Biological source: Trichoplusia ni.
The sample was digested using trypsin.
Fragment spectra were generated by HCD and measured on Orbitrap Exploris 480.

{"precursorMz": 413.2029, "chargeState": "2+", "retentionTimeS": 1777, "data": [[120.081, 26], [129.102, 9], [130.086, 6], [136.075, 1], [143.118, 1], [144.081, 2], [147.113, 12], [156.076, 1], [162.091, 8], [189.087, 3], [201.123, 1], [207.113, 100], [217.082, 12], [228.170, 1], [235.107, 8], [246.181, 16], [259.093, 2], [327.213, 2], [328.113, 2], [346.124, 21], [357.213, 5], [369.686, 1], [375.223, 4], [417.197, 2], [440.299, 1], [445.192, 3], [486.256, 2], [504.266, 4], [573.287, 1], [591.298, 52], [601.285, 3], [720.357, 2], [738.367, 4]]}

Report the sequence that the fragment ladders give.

Precursor (2+) at m/z 413.2029: neutral mass 824.391 Da.

y ladder as read from the C-terminus, with water plus a proton (19.018) as the base:
y1 147.113: +128.095 = K
y2 246.181: +99.068 = V
y3 375.223: +129.042 = E
y4 504.266: +129.043 = E
y5 591.298: +87.032 = S
y6 738.367: +147.069 = F
End of the y ladder to MH+: 87.03 = S

matched_peptide = SFSEEVK; calculated_mass = 824.392 Da.

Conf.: very strong, 99%
What each peak is:
m/z 147.113: y1
m/z 246.181: y2
m/z 375.223: y3
m/z 504.266: y4
m/z 591.298: y5
m/z 738.367: y6
m/z 369.686: y6^2
m/z 235.107: b2
m/z 129.102: y1-18
m/z 130.086: y1-17
m/z 228.170: y2-18
m/z 357.213: y3-18
m/z 486.256: y4-18
m/z 573.287: y5-18
m/z 720.357: y6-18
m/z 207.113: a2
m/z 189.087: internal SE-28
m/z 217.082: internal SE
m/z 259.093: internal EE
m/z 328.113: internal SEE-18
m/z 346.124: internal SEE
m/z 445.192: internal SEEV
m/z 120.081: imm(F)